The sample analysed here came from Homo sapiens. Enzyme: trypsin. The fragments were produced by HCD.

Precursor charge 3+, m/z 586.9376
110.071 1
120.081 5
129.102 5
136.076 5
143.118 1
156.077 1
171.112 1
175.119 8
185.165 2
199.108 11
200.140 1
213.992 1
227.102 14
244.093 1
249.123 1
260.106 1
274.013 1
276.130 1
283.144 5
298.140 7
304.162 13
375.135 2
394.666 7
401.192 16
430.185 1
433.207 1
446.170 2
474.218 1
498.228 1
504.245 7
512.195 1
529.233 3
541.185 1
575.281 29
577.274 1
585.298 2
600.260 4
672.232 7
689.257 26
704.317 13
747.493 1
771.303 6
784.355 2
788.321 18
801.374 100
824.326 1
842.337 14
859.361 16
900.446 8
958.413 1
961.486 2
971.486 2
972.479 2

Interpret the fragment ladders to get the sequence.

The uncharged mass of the precursor at m/z 586.9376 (3+) is 1757.791 Da.

y fragments, read from the C-terminus, starting with one water and one proton (19.018):
y1 175.119: +156.101 = R
y2 304.162: +129.043 = E
y3 433.207: +129.045 = E
y4 504.245: +71.038 = A
y5 575.281: +71.036 = A
y6 704.317: +129.036 = E
y7 801.374: +97.057 = P
y8 900.446: +99.072 = V
y9 971.486: +71.040 = A
From the last y ion up to MH+: 787.31 = an open gap

Start at 1.007 (a proton) and follow the b series from the N-terminus:
b2 260.106: +259.099 = a mass that would fit C(+57.02) + V, or M + Q
b3 375.135: +115.029 = D
b4 446.170: +71.035 = A
b6 689.257: +243.087 = a mass that would fit D + Q, or E + N, or G + W
b7 788.321: +99.064 = V
b8 859.361: +71.040 = A
b9 958.413: +99.052 = V

Reading, N- to C-terminus: <gap 259.099>DA<gap 243.087>VAVPEAAEER (unresolved stretches are given as masses).

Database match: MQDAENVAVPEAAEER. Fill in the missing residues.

- MQ: calculated 259.099, observed 259.099
- EN: calculated 243.086, observed 243.087
Whole peptide: calculated 1757.789 Da, measured 1757.791.

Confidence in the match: high
Fragment ions: 801.374 (y7); 575.281 (y5); 689.257 (b6); 788.321 (b7); 859.361 (b8); 401.192 (y7++); 227.102 (PE internal); 842.337 (b8-NH3); 304.162 (y2); 704.317 (y6); 199.108 (PE-CO internal); 900.446 (y8); 175.119 (y1); 504.245 (y4); 298.140 (PEA internal); 672.232 (b6-NH3); 771.303 (b7-NH3); 446.170 (b4); 971.486 (y9); 784.355 (y7-NH3); 375.135 (b3); 433.207 (y3); 958.413 (b9); 244.093 (QD internal); 171.112 (VA internal); 260.106 (b2); 143.118 (VA-CO internal)